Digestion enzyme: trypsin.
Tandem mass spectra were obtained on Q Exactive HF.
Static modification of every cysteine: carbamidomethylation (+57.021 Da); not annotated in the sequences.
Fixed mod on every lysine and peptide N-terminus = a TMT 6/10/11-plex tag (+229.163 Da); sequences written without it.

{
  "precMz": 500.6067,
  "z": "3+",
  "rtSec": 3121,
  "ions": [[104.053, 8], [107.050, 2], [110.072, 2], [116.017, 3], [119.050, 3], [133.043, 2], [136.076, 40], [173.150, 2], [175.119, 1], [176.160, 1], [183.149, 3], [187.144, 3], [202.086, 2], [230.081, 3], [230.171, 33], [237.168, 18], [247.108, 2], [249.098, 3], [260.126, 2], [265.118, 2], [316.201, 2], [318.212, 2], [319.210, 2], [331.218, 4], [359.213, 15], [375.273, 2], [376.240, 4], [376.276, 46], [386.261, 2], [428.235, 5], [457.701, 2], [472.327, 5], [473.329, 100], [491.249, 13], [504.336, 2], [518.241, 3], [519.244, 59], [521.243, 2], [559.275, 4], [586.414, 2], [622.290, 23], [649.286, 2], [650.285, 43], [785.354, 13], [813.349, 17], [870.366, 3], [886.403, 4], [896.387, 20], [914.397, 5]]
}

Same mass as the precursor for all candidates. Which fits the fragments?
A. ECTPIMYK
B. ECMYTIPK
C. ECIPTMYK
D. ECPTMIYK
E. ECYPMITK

Selected: B, ECMYTIPK.

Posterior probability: 99%
Assigned peaks: y2 473.329 | b2 519.244 | y1 376.276 | b3 650.285 | imm. Y 136.076 | tag ion 230.171 | a3 622.290 | b5-H2O 896.387 | y2²⁺ 237.168 | b4 813.349 | b1 359.213 | a4 785.354 | a2 491.249 | imm. M 104.053 | b5 914.397 | a5 886.403 | a1 331.218 | YT-H2O internal 247.108 | YT internal 265.118 | y3 586.414 | imm. C(cam) 133.043